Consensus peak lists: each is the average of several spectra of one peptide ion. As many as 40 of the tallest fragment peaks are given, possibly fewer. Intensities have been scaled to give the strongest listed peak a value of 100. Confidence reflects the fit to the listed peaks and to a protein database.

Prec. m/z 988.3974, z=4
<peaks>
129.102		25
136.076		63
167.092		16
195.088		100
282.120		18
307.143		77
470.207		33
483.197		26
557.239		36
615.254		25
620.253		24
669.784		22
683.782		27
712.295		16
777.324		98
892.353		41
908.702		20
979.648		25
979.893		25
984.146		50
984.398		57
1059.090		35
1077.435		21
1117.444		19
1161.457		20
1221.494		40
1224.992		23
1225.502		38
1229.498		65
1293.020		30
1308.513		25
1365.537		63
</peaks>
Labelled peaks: 307.143 is y2, 470.207 is y3, 557.239 is y4, 777.324 is y6, 892.353 is y7, 1077.435 is y9, 1221.494 is y11, 1308.513 is y12, 1365.537 is y13, 1293.020 is y26++, 195.088 is b2, 282.120 is b3, 483.197 is b6, 620.253 is b7, 1229.498 is b13, 615.254 is b13++, 683.782 is b14++, 712.295 is b15++, 1117.444 is b24++, 1224.992 is b26++, 129.102 is y1-H2O, 167.092 is a2, 984.146 is precursor-NH3++++, 136.076 is Imm-Y, 984.398 is precursor-NH3++++ isotope, 1225.502 is b26++ isotope
ID: HGSGSGHSSSYGQHGSGSGQSSGYSQHGSGSGQDGYSYC(cam)K (fairly confident)
Mods: carbamidomethylation on C39; Share of listed intensity explained: 88%; Backbone bonds with an ion: 18 of 39; Order not fixed by the main ion series: H1-G2, G4-G6, S8-Q13, S16-Y24, S25-Q26, G30-S31, G32-Q33, G35-Y36, C39-K40

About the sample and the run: Source organism: Homo sapiens. Peptide fragmentation: HCD.